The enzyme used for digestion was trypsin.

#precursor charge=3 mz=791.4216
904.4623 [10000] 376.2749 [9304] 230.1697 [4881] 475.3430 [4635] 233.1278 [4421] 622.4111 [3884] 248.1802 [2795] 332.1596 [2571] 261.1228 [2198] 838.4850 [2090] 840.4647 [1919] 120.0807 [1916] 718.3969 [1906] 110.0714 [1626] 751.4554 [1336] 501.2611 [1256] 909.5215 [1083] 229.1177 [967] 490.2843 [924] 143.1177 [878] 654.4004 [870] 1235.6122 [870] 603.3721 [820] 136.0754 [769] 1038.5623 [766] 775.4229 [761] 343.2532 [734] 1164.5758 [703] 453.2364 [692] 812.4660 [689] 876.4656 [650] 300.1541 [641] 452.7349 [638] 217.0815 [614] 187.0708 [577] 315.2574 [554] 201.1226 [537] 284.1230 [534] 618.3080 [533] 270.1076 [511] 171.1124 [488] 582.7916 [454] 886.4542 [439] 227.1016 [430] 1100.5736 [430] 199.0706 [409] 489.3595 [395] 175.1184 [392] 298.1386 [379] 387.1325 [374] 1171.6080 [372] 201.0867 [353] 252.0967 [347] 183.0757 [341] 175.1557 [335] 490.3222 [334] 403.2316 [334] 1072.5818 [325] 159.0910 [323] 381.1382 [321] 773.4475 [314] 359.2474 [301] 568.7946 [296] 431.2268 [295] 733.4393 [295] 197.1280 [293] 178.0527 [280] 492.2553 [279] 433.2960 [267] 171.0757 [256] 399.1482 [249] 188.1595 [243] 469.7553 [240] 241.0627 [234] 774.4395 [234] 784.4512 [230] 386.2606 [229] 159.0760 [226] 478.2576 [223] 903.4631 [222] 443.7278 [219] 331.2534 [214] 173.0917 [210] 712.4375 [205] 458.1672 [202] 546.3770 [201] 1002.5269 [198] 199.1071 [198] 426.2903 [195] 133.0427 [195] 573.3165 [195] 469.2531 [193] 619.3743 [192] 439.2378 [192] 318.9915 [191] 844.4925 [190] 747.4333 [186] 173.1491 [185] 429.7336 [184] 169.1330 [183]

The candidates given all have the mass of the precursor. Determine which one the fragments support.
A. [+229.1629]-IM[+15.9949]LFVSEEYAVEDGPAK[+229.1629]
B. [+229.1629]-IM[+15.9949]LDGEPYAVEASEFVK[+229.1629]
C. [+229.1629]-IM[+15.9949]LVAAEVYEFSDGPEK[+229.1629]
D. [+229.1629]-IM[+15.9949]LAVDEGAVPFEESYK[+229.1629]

Select B ([+229.1629]-IM[+15.9949]LDGEPYAVEASEFVK[+229.1629]). The b and y ion matches total 4 for A, 15 for B, 5 for C and 4 for D.

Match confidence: 0.99
Peaks accounted for: 120.08 -> imm. F | 136.08 -> imm. Y | 143.12 -> AV-CO internal | 159.08 -> AS internal | 171.11 -> AV internal | 173.09 -> EA-CO internal | 183.08 -> EA-H2O internal | 187.07 -> GE internal | 199.07 -> SE-H2O internal | 199.11 -> EP-CO internal | 201.09 -> EA internal | 201.12 -> LD-CO internal | 217.08 -> SE internal | 227.10 -> EP internal | 229.12 -> LD internal | 230.17 -> intact tag | 233.13 -> PY-CO internal | 261.12 -> PY internal | 284.12 -> GEP internal | 300.15 -> AVE internal | 315.26 -> a1 | 332.16 -> PYA internal | 343.25 -> b1 | 359.25 -> y1-NH3 | 376.27 -> y1 | 399.15 -> DGEP internal | 426.29 -> b2-CH4SO | 431.23 -> PYAV internal | 475.34 -> y2 | 490.28 -> b2 | 603.37 -> b3 | 622.41 -> y3 | 654.40 -> b4-CH4SO | 718.40 -> b4 | 733.44 -> y4-H2O | 751.46 -> y4 | 775.42 -> b5 | 838.49 -> y5 | 840.46 -> b6-CH4SO | 876.47 -> a6 | 886.45 -> b6-H2O | 904.46 -> b6 | 909.52 -> y6 | 1038.56 -> y7 | 1100.57 -> b8-CH4SO | 1164.58 -> b8 | 1235.61 -> b9